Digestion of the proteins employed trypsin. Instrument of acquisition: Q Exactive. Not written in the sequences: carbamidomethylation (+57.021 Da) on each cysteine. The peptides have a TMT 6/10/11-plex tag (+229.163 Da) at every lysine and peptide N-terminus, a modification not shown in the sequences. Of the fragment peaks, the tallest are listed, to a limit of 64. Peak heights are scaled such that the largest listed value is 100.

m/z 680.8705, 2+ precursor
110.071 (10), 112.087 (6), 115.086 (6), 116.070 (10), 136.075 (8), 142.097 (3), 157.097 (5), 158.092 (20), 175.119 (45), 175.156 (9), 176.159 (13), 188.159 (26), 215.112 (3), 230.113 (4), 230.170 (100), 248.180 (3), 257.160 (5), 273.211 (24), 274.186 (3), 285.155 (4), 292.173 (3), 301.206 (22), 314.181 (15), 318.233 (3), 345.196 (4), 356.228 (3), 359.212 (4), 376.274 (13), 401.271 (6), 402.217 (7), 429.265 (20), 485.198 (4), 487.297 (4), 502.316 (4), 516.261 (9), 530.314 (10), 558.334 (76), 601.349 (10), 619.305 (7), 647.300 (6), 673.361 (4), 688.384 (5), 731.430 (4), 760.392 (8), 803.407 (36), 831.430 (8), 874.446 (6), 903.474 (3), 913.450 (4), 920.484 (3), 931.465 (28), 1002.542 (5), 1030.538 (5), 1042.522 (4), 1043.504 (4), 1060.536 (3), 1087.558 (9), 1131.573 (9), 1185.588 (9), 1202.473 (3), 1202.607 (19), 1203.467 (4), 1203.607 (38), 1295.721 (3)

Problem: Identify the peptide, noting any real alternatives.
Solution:
- AQTASDAGVGVR [almost certain, 99%]

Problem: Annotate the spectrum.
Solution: Imm-R-NH3 (112.087); internal GV (157.097); y1-NH3 (158.092); y1 (175.119); internal QT (230.113); whole tag (230.170); y2-NH3 (257.160); a1 (273.211); y2 (274.186); internal AGVG (285.155); b1 (301.206); y3-NH3 (314.181); a2 (401.271); b2 (429.265); y5 (487.297); a3 (502.316); b3 (530.314); y6 (558.334); b4 (601.349); y7 (673.361); b5 (688.384); y8 (760.392); b6 (803.407); y9 (831.430); b7 (874.446); a8 (903.474); b8-H2O (913.450); b8 (931.465); a9 (1002.542); b9 (1030.538); y11-H2O (1042.522); y11-NH3 (1043.504); y11 (1060.536); b10 (1087.558)

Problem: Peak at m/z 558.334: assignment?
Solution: The identity of the m/z 558.334 peak is y6: the last 6 residues (AGVGVR), charge 1+.

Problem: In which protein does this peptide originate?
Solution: Endoribonuclease Dicer (DICER1, Q9UPY3), residues 1072 to 1083.

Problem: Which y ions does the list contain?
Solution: y1, y2, y5, y6, y7, y8, y9 and y11.

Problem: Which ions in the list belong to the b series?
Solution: b1, b2, b3, b4, b5, b6, b7, b8, b9 and b10.